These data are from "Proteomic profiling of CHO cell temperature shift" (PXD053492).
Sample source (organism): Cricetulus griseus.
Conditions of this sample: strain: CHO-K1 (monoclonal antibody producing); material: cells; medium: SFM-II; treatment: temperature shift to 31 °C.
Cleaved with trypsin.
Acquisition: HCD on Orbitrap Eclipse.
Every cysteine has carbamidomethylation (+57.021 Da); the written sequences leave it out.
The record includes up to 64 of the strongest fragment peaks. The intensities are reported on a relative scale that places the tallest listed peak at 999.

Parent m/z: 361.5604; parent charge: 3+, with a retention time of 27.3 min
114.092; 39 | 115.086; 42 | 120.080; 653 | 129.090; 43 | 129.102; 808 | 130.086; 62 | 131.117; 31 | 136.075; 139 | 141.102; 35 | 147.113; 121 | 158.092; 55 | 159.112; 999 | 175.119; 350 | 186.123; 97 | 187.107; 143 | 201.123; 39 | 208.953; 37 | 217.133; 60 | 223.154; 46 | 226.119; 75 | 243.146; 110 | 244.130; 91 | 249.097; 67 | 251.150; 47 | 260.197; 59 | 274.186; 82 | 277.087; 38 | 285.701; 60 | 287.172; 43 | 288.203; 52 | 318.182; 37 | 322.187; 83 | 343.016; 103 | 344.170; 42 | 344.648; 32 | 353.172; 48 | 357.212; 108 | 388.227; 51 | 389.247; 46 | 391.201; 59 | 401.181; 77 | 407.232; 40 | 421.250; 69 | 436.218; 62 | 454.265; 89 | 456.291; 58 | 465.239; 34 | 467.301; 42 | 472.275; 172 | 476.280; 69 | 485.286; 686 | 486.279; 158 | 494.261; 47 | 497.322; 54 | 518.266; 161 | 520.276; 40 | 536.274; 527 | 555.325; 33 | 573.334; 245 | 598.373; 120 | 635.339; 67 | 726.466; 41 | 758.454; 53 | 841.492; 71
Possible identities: {"LKDKIPNVR": "99%"}
Calculated mass: 1081.6608 Da; Cleavages seen: 7 of 8; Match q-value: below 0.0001; Observed mass: 1081.659 Da; Order not shown by the fragments: L1-K2
Interpreted peaks: 158.092 y1-NH3, 175.119 y1, 243.146 y4++, 274.186 y2, 357.212 b3, 388.227 y3, 421.250 y7++, 454.265 internal DKIP, 467.301 b4-H2O, 485.286 y4, 598.373 y5, 726.466 y6, 841.492 y7